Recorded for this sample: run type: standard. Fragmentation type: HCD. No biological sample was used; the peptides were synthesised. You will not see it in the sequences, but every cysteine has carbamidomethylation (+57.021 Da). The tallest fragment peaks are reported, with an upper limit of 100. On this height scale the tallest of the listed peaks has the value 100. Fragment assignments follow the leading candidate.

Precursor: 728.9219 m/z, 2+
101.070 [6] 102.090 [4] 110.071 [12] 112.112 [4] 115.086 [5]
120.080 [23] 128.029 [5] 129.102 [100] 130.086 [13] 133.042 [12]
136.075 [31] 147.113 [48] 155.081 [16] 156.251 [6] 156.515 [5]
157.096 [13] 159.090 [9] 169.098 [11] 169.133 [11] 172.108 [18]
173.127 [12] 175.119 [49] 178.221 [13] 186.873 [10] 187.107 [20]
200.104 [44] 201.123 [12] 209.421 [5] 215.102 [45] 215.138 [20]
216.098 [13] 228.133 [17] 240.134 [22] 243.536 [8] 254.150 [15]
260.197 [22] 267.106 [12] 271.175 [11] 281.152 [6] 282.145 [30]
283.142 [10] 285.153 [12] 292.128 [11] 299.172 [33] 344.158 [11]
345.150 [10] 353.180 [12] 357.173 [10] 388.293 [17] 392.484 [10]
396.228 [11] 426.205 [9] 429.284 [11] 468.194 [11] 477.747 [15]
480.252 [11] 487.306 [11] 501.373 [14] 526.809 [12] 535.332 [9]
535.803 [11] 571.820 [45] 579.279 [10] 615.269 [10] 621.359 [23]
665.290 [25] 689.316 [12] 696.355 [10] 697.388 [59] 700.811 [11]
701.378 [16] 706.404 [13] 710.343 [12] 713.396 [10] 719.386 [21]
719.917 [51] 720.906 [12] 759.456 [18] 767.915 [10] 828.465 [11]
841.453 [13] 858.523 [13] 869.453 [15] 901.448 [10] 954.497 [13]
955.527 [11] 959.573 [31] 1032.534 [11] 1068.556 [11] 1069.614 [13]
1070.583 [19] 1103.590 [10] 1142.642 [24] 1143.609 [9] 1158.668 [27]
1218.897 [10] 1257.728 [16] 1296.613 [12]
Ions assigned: 101.070 (a1), 129.102 (y1-H2O), 130.086 (y1-NH3), 147.113 (y1), 172.108 (a2), 200.104 (b2), 260.197 (y2), 271.175 (a3), 282.145 (b3-NH3), 299.172 (b3), 353.180 (b4-NH3), 388.293 (y3), 480.252 (b5-H2O), 501.373 (y4), 535.803 (y9-NH3++), 719.917 (parent-H2O++), 759.456 (y6), 858.523 (y7), 959.573 (y8), 1069.614 (y9-H2O), 1158.668 (y10), 1257.728 (y11)
First choice: QAVAQTVEELKLK
Reliability: 99%
Alternatives: -
Order not shown by the fragments: Q1-A2, A4-Q5